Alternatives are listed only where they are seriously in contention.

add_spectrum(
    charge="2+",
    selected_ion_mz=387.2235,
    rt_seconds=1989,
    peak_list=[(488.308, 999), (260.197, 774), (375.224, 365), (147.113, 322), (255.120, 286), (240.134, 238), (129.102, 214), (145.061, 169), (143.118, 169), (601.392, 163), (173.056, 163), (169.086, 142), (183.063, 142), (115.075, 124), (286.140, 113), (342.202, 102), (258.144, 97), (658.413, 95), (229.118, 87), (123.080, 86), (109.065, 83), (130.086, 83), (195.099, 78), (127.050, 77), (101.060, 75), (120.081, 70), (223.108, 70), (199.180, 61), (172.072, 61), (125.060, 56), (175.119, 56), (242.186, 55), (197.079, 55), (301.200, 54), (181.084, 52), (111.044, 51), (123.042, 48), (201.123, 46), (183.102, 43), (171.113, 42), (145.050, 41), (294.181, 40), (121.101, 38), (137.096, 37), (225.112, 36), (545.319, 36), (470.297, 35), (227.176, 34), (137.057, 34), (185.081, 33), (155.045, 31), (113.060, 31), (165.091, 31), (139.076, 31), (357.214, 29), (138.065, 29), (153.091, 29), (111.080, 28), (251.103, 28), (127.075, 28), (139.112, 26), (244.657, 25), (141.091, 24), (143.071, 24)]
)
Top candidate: N(deam)GIIDLK
Posterior probability: 0.99
Mods: deamidation on N1
Mass error: -0.8 ppm
Intensity explained: 63%
Backbone bonds with an ion: 6 of 6
Observed mass: 772.432 Da
What each peak is: y4 (488.308), y2 (260.197), y3 (375.224), y1 (147.113), y1-H2O (129.102), a2 (145.061), int GI-CO (143.118), y5 (601.392), b2 (173.056), b3 (286.140), int IID (342.202), a3 (258.144), y6 (658.413), int ID (229.118), y1-NH3 (130.086), int II-CO (199.180), y2-H2O (242.186), y5²⁺ (301.200), int ID-CO (201.123), int GI (171.113), y4-H2O (470.297), int II (227.176), b2-H2O (155.045), y3-H2O (357.214), y4²⁺ (244.657)

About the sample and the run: Digest: trypsin. Data were collected with HCD fragmentation on Orbitrap Exploris 480.